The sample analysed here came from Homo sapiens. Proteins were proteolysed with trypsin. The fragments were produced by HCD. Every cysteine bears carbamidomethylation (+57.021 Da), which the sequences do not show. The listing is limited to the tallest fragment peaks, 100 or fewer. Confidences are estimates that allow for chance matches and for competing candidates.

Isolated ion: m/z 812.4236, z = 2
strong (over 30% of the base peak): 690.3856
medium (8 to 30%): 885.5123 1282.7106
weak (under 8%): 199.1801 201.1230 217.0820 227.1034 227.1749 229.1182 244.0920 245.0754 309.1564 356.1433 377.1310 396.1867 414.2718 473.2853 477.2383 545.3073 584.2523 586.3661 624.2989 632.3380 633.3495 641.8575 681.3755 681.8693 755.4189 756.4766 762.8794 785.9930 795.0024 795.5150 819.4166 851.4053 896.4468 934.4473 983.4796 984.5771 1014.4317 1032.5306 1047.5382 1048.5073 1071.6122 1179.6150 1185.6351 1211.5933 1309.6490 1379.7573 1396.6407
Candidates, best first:
1. DQ[Deamidated]PPNSVEGLLNALR (70%)
2. DQPPNSVEGLLNALR with an M+1 precursor (25%)
Either deamidation, or the instrument picked a heavier isotope.
Protein: CYFIP-related Rac1 interactor B (CYRIB, Q9NUQ9)
Protein positions: 290-304
Organism: Homo sapiens
Neutral mass: 1622.833 Da
Assignments (best match): 199.1801 [LL-CO internal], 201.1230 [VE-CO internal], 217.0820 [a2], 227.1034 [Q[Deamidated]P internal], 227.1749 [LL internal], 229.1182 [VE internal], 245.0754 [b2], 309.1564 [PPN internal], 396.1867 [PPNS internal], 473.2853 [y4], 586.3661 [y5], 624.2989 [PPNSVE internal], 633.3495 [y12-NH3^2+], 641.8575 [y12^2+], 681.3755 [y13-H2O^2+], 681.8693 [y13-NH3^2+], 690.3856 [y13^2+], 756.4766 [y7], 885.5123 [y8], 984.5771 [y9], 1071.6122 [y10], 1185.6351 [y11], 1282.7106 [y12], 1379.7573 [y13]